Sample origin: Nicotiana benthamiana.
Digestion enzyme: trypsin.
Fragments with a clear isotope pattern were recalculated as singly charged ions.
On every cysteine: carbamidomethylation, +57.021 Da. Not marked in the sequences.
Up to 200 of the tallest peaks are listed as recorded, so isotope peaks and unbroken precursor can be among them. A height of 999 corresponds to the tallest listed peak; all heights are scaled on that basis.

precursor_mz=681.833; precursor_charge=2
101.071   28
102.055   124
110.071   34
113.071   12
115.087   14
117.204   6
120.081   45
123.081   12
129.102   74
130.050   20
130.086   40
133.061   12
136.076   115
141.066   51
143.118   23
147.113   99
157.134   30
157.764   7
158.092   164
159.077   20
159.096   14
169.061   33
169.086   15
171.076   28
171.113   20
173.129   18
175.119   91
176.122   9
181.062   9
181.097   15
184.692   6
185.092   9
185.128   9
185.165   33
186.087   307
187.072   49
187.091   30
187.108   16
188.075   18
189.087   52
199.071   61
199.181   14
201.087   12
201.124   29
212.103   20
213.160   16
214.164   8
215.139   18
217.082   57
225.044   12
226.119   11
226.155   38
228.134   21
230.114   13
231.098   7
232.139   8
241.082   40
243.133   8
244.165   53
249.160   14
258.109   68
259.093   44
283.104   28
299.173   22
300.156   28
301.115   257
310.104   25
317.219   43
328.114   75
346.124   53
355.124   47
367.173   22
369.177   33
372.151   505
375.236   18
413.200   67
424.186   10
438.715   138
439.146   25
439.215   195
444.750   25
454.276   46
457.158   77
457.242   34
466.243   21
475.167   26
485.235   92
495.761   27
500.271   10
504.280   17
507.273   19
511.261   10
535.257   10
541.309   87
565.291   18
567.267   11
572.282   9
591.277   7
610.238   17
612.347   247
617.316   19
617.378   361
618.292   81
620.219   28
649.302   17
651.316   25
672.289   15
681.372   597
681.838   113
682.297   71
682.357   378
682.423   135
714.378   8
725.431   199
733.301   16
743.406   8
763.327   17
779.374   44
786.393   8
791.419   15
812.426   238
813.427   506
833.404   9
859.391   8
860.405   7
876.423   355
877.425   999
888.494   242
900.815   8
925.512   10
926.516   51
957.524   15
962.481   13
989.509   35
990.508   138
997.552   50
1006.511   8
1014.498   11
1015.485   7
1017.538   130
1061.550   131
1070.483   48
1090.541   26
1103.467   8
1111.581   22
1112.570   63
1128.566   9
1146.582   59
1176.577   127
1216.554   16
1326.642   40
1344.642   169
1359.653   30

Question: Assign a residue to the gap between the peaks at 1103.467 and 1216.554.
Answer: The gap equals 113.087 and corresponds to leucine or isoleucine (L/I), which has a residue mass of 113.084.

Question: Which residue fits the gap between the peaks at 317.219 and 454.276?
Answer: Spacing 137.057 -> histidine (H), residue mass 137.059.

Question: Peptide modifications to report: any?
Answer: None to report.

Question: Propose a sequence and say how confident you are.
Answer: ESEEYLASHGLK
Reliability: 99%
Could also be: none in contention

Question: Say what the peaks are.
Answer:
612.347: y(6)
888.494: y(8)
725.431: y(7)
1017.538: y(9)
102.055: a(1)
136.076: imm(Y)
147.113: y(1)
541.309: y(5)
457.158: b(4)-H2O
328.114: b(3)-H2O
129.102: y(1)-H2O
199.071: b(2)-H2O
1146.582: y(10)
217.082: b(2)
346.124: b(3)
189.087: a(2)
454.276: y(4)
317.219: y(3)
130.086: y(1)-NH3
110.071: imm(H)
620.219: b(5)-H2O
475.167: b(4)
444.750: y(8)++
617.316: y(11)++
733.301: b(6)-H2O
1216.554: b(11)
500.271: y(9)-H2O++
1128.566: y(10)-H2O
1103.467: b(10)

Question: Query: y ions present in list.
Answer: y1, y3, y4, y5, y6, y7, y8, y9, y10 and y11.